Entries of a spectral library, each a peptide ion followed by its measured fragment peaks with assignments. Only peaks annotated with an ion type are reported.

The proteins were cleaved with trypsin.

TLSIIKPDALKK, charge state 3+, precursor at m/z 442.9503
1) {129.103, 5048} = y1-H2O
2) {130.086, 838} = y1-NH3
3) {147.113, 862} = y1
4) {173.129, 2697} = internal LS-CO
5) {183.113, 133} = internal LS-H2O
6) {187.144, 9999} = a2
7) {201.124, 2529} = internal LS
8) {213.087, 124} = internal PD
9) {215.139, 1153} = b2
10) {242.186, 779} = internal IK
11) {257.197, 133} = y2-H2O
12) {275.208, 431} = y2
13) {284.125, 418} = internal PDA
14) {284.161, 170} = b3-H2O
15) {296.197, 197} = internal LSI-H2O
16) {314.208, 264} = internal LSI
17) {400.255, 296} = y7 2+
18) {456.798, 345} = y8 2+
19) {459.330, 408} = y4
20) {513.339, 161} = y9 2+
21) {525.304, 856} = internal PDALK
22) {547.854, 126} = y10-H2O 2+
23) {548.352, 134} = y10-H2O 2+ 13C
24) {556.857, 2063} = y10 2+
25) {613.396, 127} = y11 2+
26) {653.398, 292} = y6-H2O
27) {671.409, 2419} = y6
28) {799.505, 853} = y7
29) {912.592, 716} = y8
Confidence in the match: secure, 99%